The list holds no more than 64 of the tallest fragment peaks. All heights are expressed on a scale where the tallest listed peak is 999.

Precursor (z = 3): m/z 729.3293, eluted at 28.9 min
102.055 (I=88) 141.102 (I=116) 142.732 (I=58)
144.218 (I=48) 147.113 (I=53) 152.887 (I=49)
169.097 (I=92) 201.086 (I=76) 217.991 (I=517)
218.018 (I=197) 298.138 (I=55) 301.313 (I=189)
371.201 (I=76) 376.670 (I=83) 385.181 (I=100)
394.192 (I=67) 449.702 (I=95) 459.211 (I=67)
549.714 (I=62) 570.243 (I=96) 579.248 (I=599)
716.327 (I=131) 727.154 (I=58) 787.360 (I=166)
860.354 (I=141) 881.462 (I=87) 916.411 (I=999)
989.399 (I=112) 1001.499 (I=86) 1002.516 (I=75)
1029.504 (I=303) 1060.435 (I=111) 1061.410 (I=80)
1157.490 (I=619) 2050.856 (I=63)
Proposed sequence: GRSQEGTAEIPAECQEEHSK
Estimated confidence: 90%
Elemental formula: C87H140N28O36S
Monoisotopic mass: 2184.9706 Da
Precursor mass error: -2.1 ppm
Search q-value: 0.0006
Observed mass: 2184.966 Da
Order not shown by the fragments: G1-T7, C14-E17, H18-S19
Peak annotations: imm E (102.055) | int PA-CO (141.102) | y1 (147.113) | int PA (169.097) | int AE (201.086) | int PAE (298.138) | y3 (371.201) | b8-H2O++ (385.181) | b8++ (394.192) | b9-H2O++ (449.702) | y10-H2O++ (570.243) | y10++ (579.248) | b7 (716.327) | b8 (787.360) | y7 (860.354) | b9 (916.411) | y8 (989.399) | a10 (1001.499) | b10 (1029.504) | y9 (1060.435) | y10 (1157.490)

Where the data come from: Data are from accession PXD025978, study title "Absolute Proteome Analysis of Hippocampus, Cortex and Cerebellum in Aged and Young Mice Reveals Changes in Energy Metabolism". Organism of origin: Mus musculus. Brain regions lysed in SDS; MED FASP digestion with LysC then trypsin without cysteine alkylation; LC-MS/MS on Q Exactive HF; MaxQuant analysis with total protein approach quantification. The sample: strain: C57BL/10J; extract: SDS lysate, MED FASP LysC and trypsin digest. The enzyme used for digestion was trypsin. Fragmentation was carried out by HCD, with Q Exactive HF as the instrument.